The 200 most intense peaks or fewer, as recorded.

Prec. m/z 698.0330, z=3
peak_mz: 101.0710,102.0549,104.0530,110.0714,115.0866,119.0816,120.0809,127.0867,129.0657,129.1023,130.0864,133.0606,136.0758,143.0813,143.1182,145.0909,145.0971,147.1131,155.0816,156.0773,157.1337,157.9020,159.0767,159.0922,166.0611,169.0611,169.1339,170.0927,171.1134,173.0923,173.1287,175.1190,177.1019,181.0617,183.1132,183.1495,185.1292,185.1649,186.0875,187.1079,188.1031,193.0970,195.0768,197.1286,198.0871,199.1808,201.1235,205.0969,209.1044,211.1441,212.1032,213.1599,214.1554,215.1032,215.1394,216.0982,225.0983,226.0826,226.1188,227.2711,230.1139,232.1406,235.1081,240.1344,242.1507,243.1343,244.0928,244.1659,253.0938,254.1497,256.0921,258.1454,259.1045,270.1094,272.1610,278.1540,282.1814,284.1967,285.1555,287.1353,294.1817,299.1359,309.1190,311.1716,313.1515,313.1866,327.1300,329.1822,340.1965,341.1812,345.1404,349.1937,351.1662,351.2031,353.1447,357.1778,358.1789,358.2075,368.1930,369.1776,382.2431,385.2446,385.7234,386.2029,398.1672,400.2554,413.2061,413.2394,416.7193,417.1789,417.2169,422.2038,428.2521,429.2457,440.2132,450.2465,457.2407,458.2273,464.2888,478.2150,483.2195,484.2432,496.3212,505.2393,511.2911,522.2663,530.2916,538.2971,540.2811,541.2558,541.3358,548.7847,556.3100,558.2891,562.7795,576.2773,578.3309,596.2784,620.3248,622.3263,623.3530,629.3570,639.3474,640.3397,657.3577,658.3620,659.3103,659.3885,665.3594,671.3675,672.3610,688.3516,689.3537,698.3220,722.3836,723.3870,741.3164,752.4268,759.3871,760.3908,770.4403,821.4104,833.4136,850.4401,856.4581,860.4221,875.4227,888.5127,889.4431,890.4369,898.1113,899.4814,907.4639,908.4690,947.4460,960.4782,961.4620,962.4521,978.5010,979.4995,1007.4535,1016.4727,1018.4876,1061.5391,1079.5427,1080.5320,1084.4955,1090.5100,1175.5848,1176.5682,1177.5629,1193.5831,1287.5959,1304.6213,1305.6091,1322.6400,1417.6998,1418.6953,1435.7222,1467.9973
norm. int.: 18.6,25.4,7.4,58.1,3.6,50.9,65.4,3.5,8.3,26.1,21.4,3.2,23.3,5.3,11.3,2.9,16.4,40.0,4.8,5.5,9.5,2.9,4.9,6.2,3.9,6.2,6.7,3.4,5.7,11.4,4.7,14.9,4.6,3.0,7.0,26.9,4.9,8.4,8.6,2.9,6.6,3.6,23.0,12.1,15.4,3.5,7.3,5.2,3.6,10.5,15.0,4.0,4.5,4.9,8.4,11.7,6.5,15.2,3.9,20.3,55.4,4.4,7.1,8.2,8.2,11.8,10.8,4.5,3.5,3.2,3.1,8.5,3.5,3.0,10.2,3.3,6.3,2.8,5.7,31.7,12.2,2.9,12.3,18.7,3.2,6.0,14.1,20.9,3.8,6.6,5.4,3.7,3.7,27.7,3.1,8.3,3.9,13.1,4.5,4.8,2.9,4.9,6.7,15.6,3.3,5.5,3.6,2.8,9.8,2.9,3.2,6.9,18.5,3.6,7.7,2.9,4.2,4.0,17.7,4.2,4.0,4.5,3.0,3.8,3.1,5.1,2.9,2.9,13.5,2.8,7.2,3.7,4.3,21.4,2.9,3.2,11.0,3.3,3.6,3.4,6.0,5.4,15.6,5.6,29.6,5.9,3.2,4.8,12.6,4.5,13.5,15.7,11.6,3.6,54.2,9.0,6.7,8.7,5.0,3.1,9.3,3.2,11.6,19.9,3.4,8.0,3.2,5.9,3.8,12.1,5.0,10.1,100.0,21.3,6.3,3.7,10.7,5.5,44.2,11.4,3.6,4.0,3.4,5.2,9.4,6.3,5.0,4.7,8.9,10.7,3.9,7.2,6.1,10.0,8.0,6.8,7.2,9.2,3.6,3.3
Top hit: TQGVTAVIENTAGQGSNLGFK
Match probability: 90%
Molecular formula: C89H146N26O32; Precursor error: +8.4 ppm; Explained intensity: 61%; Backbone bonds with an ion: 18 of 20; Order not fixed by the main ion series: T1-Q2, T5-A6
Labelled peaks:
147.1131,y1
294.1817,y2
351.2031,y3
464.2888,y4
578.3309,y5
665.3594,y6
722.3836,y7
850.4401,y8
907.4639,y9
978.5010,y10
1079.5427,y11
540.2811,y11++
1193.5831,y12
1322.6400,y13
1435.7222,y14
230.1139,b2
287.1353,b3
386.2029,b4
558.2891,b6
657.3577,b7
770.4403,b8
899.4814,b9
129.1023,y1-H2O
130.0864,y1-NH3
833.4136,y8-NH3
416.7193,y8-H2O++
890.4369,y9-NH3
1061.5391,y11-H2O
1175.5848,y12-H2O
1176.5682,y12-NH3
1304.6213,y13-H2O
1417.6998,y14-H2O
1418.6953,y14-NH3
759.3871,y15-NH3++
212.1032,b2-H2O
270.1094,b3-NH3
368.1930,b4-H2O
369.1776,b4-NH3
639.3474,b7-H2O
752.4268,b8-H2O
358.2075,a4
530.2916,a6
129.0657,AG internal
143.1182,AV-CO internal
145.0971,TA-CO internal
155.0816,TA-H2O internal
171.1134,AV internal
173.0923,TA internal
173.1287,VT-CO internal
177.1019,GF-CO internal
183.1132,VT-H2O internal
185.1649,VI-CO internal
186.0875,QG internal
188.1031,NT-CO internal
198.0871,NT-H2O internal
201.1235,VT internal
205.0969,GF internal
213.1599,VI internal
215.1394,IE-CO internal
216.0982,NT internal
226.0826,EN-H2O internal
240.1344,GVT-H2O internal
243.1343,IE internal
244.0928,EN internal
254.1497,VTA-H2O internal
258.1454,GVT internal
259.1045,GSN internal
272.1610,VTA internal
284.1967,AVI internal
285.1555,QGV internal
327.1300,ENT-H2O internal
329.1822,GVTA internal
345.1404,ENT internal
357.1778,IEN internal
385.2446,TAVI internal
413.2394,AVIE internal
458.2273,IENT internal
101.0710,imm. Q
102.0549,imm. E
120.0809,imm. F
358.1789,IEN internal iso1
417.2169,y8-H2O++ iso1
658.3620,b7 iso1
723.3870,y7 iso1
908.4690,y9 iso1
979.4995,y10 iso1
1177.5629,y12-NH3 iso1

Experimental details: Protein cleavage by trypsin. The spectra were recorded with HCD fragmentation.